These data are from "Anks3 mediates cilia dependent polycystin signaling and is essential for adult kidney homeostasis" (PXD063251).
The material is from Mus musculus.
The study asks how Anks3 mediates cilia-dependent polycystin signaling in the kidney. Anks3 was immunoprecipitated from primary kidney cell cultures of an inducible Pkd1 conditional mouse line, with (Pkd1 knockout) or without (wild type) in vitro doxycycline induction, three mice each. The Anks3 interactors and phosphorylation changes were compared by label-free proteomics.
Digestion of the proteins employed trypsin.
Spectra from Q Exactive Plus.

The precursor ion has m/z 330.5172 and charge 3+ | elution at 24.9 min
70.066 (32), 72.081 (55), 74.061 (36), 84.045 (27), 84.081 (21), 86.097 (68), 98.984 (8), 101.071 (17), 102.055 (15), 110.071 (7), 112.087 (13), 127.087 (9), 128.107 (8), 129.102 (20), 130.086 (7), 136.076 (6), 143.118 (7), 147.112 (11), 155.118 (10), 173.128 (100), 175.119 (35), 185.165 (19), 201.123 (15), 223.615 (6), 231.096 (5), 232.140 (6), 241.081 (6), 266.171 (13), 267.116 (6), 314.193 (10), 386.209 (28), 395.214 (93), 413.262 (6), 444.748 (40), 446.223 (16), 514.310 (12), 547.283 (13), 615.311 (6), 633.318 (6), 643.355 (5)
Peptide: TVEETVRR
How sure: 0.99
Other contenders: none
Cleavages seen: 4 of 7 | Protein's organism: Mus musculus | Stretches of unproven order: T5-R7
Fragment matches:
- imm. V, 72.081
- a1, 74.061
- imm. E-H2O, 84.045
- imm. E, 102.055
- imm. R-NH3, 112.087
- a2, 173.128
- y1, 175.119
- b2, 201.123
- int. ET, 231.096
- y4^2, 266.171
- y2-NH3, 314.193
- y6-H2O^2, 386.209
- y6^2, 395.214
- y3-NH3, 413.262
- y7^2, 444.748
- y4-NH3, 514.310
- y5-NH3, 643.355